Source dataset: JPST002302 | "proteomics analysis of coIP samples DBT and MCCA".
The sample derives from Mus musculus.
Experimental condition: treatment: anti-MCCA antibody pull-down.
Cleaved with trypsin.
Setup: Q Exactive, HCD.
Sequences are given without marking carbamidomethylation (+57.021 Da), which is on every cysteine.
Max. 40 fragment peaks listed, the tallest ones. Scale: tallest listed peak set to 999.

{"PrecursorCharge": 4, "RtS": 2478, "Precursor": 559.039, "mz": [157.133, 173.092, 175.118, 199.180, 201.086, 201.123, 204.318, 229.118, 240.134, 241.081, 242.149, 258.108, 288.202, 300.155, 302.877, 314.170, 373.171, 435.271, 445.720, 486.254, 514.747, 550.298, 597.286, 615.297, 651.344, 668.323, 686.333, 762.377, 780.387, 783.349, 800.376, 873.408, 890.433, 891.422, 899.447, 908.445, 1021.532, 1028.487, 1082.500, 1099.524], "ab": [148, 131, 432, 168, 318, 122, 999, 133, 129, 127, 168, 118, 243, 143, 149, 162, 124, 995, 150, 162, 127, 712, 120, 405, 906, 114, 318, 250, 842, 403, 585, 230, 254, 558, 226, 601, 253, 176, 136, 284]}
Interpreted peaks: y3 = 435.271, y5 = 651.344, y6 = 780.387, y4 = 550.298, y7 = 908.445, b7 = 800.376, y7-NH3 = 891.422, y1 = 175.118, b5 = 615.297, b7-NH3 = 783.349, b6 = 686.333, internal EA = 201.086, b10 = 1099.524, y7-H2O = 890.433, y8 = 1021.532, y6-H2O = 762.377, y2 = 288.202, b8 = 899.447, b9 = 1028.487, internal IQ = 242.149, internal LEA = 314.170, b4 = 486.254, y7-H2O++ = 445.720, internal VEA = 300.155, b10-NH3 = 1082.500, internal DL = 229.118, internal EA-CO = 173.092, b2-H2O = 240.134, b9++ = 514.747, b3 = 373.171, internal DL-CO = 201.123, b5-H2O = 597.286, internal QE = 258.108, b6-H2O = 668.323
Leading candidate: (ac)-KSDLEANVEALIQETDFLR (very likely, 90%)
Modifications: acetylation on the N-terminus
Intensity explained: 86%
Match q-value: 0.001
Order not fixed by the main ion series: K1-D3